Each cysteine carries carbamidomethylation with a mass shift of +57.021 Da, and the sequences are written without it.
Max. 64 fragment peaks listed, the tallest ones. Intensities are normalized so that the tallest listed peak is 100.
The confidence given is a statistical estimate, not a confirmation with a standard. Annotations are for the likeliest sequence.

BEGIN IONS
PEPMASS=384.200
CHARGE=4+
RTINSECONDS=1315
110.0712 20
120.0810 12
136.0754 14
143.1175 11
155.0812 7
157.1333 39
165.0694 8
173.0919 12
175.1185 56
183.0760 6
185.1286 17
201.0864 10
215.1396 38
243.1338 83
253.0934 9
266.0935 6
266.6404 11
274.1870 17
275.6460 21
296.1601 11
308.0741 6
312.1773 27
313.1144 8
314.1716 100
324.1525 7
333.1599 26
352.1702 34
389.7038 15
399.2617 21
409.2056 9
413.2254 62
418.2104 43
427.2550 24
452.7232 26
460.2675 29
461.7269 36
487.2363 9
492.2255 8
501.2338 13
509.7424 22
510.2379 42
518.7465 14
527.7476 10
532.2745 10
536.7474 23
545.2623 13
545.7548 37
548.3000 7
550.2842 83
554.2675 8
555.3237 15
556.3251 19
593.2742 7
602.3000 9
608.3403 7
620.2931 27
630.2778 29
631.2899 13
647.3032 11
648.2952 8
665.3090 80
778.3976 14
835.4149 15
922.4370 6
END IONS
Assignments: y1 (175.1185), y2 (312.1773), y3 (413.2254), y4 (550.2842), y4++ (275.6460), y5 (665.3090), y5++ (333.1599), y6 (778.3976), y6++ (389.7038), y7 (835.4149), y7++ (418.2104), y8++ (461.7269), y9++ (518.7465), y10++ (554.2675), b2 (243.1338), b3 (314.1716), b4 (427.2550), y4-H2O (532.2745), y4-H2O++ (266.6404), y5-H2O (647.3032), y5-H2O++ (324.1525), y7-H2O++ (409.2056), y8-H2O++ (452.7232), y9-H2O++ (509.7424), y9-NH3++ (510.2379), y10-H2O++ (545.2623), y10-NH3++ (545.7548), y11-NH3++ (602.3000), b3-H2O (296.1601), a2 (215.1396), a4 (399.2617), internal AI-CO (157.1333), internal EA-CO (173.0919), internal EA-H2O (183.0760), internal AI (185.1286), internal EA (201.0864), internal DH (253.0934), H immonium (110.0712)
First choice: LEAIANSGLDHTHR (99%)
Chemical formula: C64H104N22O22
Calculated monoisotopic mass: 1532.7696 Da
Share of listed intensity explained: 75%
Bond coverage: 12 of 13
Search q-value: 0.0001
Taxon: Rattus norvegicus
Measured neutral mass: 1532.771 Da
Order taken from the database: L1-E2

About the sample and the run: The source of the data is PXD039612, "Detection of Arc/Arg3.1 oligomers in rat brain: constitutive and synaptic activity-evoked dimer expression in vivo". Species of origin: Rattus norvegicus. Enzyme: trypsin. Recorded with HCD fragmentation (instrument: Orbitrap Exploris 480).